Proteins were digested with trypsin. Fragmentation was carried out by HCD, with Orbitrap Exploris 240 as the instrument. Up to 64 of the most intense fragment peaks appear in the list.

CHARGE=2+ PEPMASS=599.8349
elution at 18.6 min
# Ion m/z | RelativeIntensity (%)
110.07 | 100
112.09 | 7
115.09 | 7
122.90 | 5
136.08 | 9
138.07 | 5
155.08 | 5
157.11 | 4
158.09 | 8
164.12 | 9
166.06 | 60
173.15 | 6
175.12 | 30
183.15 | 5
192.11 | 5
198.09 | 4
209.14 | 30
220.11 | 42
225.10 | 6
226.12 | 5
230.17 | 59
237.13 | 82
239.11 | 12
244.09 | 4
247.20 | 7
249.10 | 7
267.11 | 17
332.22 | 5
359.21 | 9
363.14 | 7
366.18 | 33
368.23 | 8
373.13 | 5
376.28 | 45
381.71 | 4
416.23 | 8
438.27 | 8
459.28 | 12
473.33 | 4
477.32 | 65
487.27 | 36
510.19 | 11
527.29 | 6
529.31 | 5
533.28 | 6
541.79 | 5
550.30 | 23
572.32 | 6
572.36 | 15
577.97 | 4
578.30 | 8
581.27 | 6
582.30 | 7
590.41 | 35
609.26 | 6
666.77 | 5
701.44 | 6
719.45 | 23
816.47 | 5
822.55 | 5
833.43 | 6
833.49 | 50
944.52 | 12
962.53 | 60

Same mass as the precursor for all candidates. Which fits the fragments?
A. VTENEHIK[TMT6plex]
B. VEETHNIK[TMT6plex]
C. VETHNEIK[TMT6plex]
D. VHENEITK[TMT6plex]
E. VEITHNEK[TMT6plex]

D, namely VHENEITK[TMT6plex]. Matched b and y ions: 2 for A, 2 for B, 3 for C, 10 for D and 2 for E.

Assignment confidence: 99%
Annotated peaks: 110.07 (imm H); 209.14 (a2); 230.17 (cleaved tag); 237.13 (b2); 239.11 (internal HE-CO); 244.09 (internal EN); 249.10 (internal HE-H2O); 267.11 (internal HE); 366.18 (b3); 373.13 (internal ENE); 376.28 (y1); 477.32 (y2); 510.19 (internal HENE); 541.79 (y7-NH3++); 550.30 (y7++); 590.41 (y3); 609.26 (b5); 701.44 (y4-H2O); 719.45 (y4); 816.47 (y5-NH3); 833.49 (y5); 944.52 (y6-H2O); 962.53 (y6)